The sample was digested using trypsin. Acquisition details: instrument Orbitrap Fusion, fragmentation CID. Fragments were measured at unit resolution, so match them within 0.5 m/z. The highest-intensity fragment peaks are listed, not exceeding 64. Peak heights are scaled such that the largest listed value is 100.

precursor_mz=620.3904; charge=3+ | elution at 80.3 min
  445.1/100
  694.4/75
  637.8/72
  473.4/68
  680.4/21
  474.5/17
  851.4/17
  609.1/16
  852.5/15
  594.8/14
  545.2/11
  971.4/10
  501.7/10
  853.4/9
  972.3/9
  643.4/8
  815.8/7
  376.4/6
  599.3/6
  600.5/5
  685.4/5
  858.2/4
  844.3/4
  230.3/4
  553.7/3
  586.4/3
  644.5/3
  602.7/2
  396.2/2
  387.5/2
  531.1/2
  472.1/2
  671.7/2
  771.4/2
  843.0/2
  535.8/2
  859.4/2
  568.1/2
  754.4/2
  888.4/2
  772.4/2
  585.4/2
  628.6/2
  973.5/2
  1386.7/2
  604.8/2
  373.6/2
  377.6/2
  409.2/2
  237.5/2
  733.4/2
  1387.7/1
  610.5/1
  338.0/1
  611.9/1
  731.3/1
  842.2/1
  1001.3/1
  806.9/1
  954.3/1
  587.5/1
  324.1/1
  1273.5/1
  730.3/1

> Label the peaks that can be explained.
376.4 y1, 377.6 y1 13C, 387.5 b3 2+, 445.1 b4 2+, 473.4 y2, 474.5 y2 13C, 501.7 b5 2+, 545.2 b6 2+, 586.4 y3, 587.5 y3 13C, 609.1 b7 2+, 637.8 b8 2+, 643.4 y4, 644.5 y4 13C, 694.4 b9 2+, 771.4 y5, 971.4 y7

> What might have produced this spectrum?
(tmt)-SK(tmt)VDISQGIPK(tmt), 0.99

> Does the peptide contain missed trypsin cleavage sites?
The sequence shows 1: after K2.